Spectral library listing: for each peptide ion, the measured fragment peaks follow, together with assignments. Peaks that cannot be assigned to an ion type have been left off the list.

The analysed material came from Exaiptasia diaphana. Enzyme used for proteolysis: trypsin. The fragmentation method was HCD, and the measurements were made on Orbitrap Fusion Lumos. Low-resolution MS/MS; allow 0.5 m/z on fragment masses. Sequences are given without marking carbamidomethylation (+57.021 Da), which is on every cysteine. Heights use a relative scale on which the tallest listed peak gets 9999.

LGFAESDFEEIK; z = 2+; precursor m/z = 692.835
mass=120.14, height=9999 (immonium F)
mass=129.15, height=3203 (y1-H2O)
mass=143.17, height=1644 (a2)
mass=147.08, height=1793 (y1)
mass=171.06, height=1742 (b2)
mass=242.14, height=1086 (y2-H2O)
mass=260.22, height=1258 (y2)
mass=318.24, height=2636 (b3)
mass=371.23, height=1236 (b4-H2O or y3-H2O)
mass=389.24, height=1583 (b4 or y3)
mass=518.39, height=1070 (y4 or b5)
mass=665.37, height=1279 (y5)
mass=780.44, height=1045 (y6)
mass=867.48, height=3259 (y7)
mass=868.42, height=1916 (y7 iso1)
mass=978.44, height=923 (b9-H2O or y8-H2O)
mass=996.49, height=5165 (y8)
mass=997.50, height=1783 (y8 iso1)
mass=1067.50, height=3774 (y9)
mass=1068.48, height=2411 (y9 iso1)
mass=1214.59, height=1184 (y10)
mass=1271.63, height=1926 (y11)
mass=1272.60, height=956 (y11 iso1)
How sure: near certain

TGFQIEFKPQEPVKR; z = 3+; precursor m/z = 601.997
mass=120.06, height=9068 (immonium F)
mass=131.11, height=1587 (a2)
mass=159.04, height=1552 (b2)
mass=175.07, height=2829 (y1)
mass=328.21, height=1282 (y8^3)
mass=427.39, height=3402 (y7^2)
mass=491.47, height=2199 (y8^2)
mass=499.40, height=2211 (y4)
mass=564.91, height=2504 (y9^2)
mass=620.58, height=2336 (y10-H2O^2)
mass=628.48, height=1408 (y5)
mass=629.47, height=3688 (y10^2)
mass=686.04, height=5488 (y11^2)
mass=853.54, height=9999 (y7)
mass=854.57, height=4677 (y7 iso1)
How sure: near certain

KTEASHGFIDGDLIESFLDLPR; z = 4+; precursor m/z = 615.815
mass=120.22, height=6041 (immonium F)
mass=157.18, height=5412 (y1-H2O)
mass=175.17, height=2557 (y1)
mass=272.24, height=1777 (y2)
mass=331.30, height=2660 (a3)
mass=385.31, height=3303 (y3)
mass=486.26, height=1849 (b9^2)
mass=500.34, height=4527 (y4)
mass=501.37, height=1762 (y4 iso1)
mass=613.48, height=4981 (y5)
mass=629.80, height=6510 (b12^2)
mass=686.63, height=9999 (b13^2)
mass=760.37, height=5996 (y6)
mass=847.53, height=3753 (y7)
mass=848.51, height=1806 (y7 iso1)
mass=976.53, height=3032 (y8)
mass=977.52, height=1919 (y8 iso1)
How sure: near certain

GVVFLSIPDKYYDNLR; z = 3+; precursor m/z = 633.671
mass=120.21, height=5152 (immonium F)
mass=129.20, height=9973 (a2)
mass=136.14, height=2858 (immonium Y)
mass=157.10, height=3670 (b2)
mass=175.19, height=2980 (y1)
mass=256.20, height=2842 (b3)
mass=402.29, height=3177 (y3)
mass=486.31, height=1655 (y7^2)
mass=592.55, height=9999 (y9^2)
mass=680.42, height=2184 (y5)
mass=692.67, height=2330 (y11^2)
mass=749.21, height=4101 (y12^2)
mass=822.65, height=4361 (y13^2)
mass=843.47, height=2336 (y6)
mass=971.50, height=1594 (y7)
mass=1183.64, height=8378 (y9)
mass=1184.66, height=6040 (y9 iso1)
How sure: near certain

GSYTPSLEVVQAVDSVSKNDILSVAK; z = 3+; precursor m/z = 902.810
mass=136.18, height=8041 (immonium Y)
mass=201.16, height=1427 (y2-NH3)
mass=218.22, height=1324 (y2)
mass=280.27, height=1400 (a3)
mass=290.14, height=3733 (b3-H2O)
mass=308.17, height=1233 (b3)
mass=391.26, height=1570 (b4-H2O)
mass=404.38, height=1919 (y4)
mass=409.24, height=3169 (b4)
mass=630.57, height=1581 (y6)
mass=767.36, height=2588 (b15^2)
mass=773.65, height=1182 (y15^2)
mass=800.81, height=1202 (y23^3)
mass=837.68, height=1382 (y16^2)
mass=859.57, height=1621 (y8)
mass=887.28, height=2585 (y17^2)
mass=936.74, height=1368 (y18^2)
mass=1001.32, height=2822 (y19^2)
mass=1057.83, height=1971 (y20^2)
mass=1074.64, height=2420 (y10)
mass=1075.66, height=1283 (y10 iso1)
mass=1101.43, height=2590 (y21^2)
mass=1140.80, height=1316 (y22-H2O^2)
mass=1149.91, height=9999 (y22^2)
mass=1260.73, height=1455 (y12)
mass=1261.77, height=1164 (y12 iso1)
mass=1375.83, height=1495 (y13)
mass=1376.80, height=1227 (y13 iso1)
How sure: near certain